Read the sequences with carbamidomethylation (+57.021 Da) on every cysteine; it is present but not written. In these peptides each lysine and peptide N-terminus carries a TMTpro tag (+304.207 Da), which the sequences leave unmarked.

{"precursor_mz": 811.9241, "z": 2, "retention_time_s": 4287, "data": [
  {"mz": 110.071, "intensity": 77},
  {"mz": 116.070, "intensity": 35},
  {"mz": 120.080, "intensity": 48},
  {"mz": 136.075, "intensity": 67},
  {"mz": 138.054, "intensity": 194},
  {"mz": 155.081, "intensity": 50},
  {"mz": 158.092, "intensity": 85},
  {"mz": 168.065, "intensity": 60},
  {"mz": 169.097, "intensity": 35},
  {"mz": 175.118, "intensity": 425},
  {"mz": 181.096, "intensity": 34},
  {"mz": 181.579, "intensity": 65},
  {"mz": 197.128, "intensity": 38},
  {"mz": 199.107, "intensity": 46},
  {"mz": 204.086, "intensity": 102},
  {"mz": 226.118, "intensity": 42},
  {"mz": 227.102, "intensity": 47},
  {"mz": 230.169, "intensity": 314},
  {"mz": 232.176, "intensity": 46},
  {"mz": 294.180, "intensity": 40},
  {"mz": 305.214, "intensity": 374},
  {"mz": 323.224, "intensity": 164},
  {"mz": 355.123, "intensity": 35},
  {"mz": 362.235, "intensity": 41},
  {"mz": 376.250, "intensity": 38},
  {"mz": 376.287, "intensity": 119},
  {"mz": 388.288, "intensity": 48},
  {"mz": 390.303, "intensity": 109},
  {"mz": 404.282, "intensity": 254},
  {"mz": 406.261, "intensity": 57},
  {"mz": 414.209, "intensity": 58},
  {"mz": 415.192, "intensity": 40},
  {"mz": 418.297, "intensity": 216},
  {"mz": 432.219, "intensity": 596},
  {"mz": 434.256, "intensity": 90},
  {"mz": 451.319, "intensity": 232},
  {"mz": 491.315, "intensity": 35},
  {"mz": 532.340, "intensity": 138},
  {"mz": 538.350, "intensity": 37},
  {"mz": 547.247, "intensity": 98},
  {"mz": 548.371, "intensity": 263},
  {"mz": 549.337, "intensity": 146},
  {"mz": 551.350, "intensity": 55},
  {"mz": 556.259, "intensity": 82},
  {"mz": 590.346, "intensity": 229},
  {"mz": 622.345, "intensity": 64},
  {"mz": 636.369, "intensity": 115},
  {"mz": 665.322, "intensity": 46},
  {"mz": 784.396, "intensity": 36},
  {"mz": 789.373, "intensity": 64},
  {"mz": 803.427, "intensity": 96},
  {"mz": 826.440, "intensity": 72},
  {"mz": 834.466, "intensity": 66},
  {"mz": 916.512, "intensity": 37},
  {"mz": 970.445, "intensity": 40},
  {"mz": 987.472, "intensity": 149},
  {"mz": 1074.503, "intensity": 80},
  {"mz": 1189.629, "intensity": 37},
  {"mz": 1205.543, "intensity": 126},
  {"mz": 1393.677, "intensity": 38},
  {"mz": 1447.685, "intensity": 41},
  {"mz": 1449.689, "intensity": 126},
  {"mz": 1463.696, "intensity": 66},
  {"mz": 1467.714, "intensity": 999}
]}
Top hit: LMSPTLEDQER - very high, 99%
Calculated monoisotopic mass: 1621.8306 Da
Cleavages seen: 7 of 10
Species: Mus musculus
Order not shown by the fragments: P4-T5, L6-E7, Q9-E10
Explained peaks: {"158.092": "y1-NH3", "175.118": "y1", "305.214": "cleaved tag", "390.303": "a1", "414.209": "y3-H2O", "415.192": "y3-NH3", "418.297": "b1", "432.219": "y3", "547.247": "y4", "549.337": "b2", "556.259": "int(PTLED)", "636.369": "b3", "789.373": "y6", "834.466": "b5", "970.445": "y8-NH3", "987.472": "y8", "1074.503": "y9", "1205.543": "y10"}

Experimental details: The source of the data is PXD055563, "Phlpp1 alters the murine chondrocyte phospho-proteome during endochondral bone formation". The analysed material came from Mus musculus. The study asks whether the phosphatases Phlpp1 and Phlpp2 regulate endochondral ossification and how their loss changes chondrocyte signaling. Chondrocytes from wild type, Phlpp1-/-, Phlpp2-/- and Phlpp1/2 double knockout mice were profiled by TMTpro-multiplexed total and phospho-proteomics, alongside transcriptomics. Sample conditions: material: chondrocytes; extract: total protein (unenriched); fraction: 12. The enzyme used for digestion was trypsin. MS used: Orbitrap Fusion Lumos.